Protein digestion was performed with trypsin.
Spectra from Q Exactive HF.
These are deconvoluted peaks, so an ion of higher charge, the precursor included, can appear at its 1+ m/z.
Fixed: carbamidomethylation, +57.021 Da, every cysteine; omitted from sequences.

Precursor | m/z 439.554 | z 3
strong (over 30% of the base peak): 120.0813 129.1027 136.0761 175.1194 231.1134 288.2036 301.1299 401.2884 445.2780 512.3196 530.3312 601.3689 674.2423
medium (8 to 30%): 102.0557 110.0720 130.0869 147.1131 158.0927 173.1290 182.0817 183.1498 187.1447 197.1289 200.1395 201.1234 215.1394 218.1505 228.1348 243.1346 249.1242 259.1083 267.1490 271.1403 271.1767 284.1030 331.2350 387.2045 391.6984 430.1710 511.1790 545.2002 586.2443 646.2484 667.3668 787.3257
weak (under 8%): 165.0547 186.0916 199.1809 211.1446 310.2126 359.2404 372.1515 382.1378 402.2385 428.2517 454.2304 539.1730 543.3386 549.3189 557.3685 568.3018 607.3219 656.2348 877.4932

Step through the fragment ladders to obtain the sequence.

Precursor neutral mass is 1315.640 Da (m/z 439.554, charge state 3+).

y ions read from the C-terminal end; the starting point is water plus a proton (19.018):
y1 175.1194: +156.1016 = R
y2 288.2036: +113.0842 = L/I
y3 401.2884: +113.0848 = L/I
y4 530.3312: +129.0428 = E
What is left from the last y ion to MH+: 786.32 = an unassigned stretch

Reading from the N-terminal end, the b series starts at a proton (1.007):
b2 301.1299: +300.1226 = a gap (could be H + Y, or N + W, in either order)
b3 430.1710: +129.0411 = E
b4 545.2002: +115.0292 = D
b5 674.2423: +129.0421 = E
b6 787.3257: +113.0834 = L/I

So far the sequence reads {300.1226}EDELELLR, with masses in place of the unread parts. Mass does not tell L from I, so L stands for either.

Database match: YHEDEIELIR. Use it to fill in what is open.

The gap of 300.1226 is YH, calculated 300.122.
Peptide mass: 1315.641 Da (calculated).

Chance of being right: 0.99
Annotation:
530.3312 → y4
175.1194 → y1
401.2884 → y3
674.2423 → b5
301.1299 → b2
136.0761 → imm. Y
512.3196 → y4-18
288.2036 → y2
102.0557 → imm. E
545.2002 → b4
110.0720 → imm. H
646.2484 → a5
430.1710 → b3
271.1767 → y2-17
158.0927 → y1-17
511.1790 → internal-HEDE
215.1394 → internal-EI-28
243.1346 → internal-EI
787.3257 → b6
382.1378 → internal-HED
656.2348 → b5-18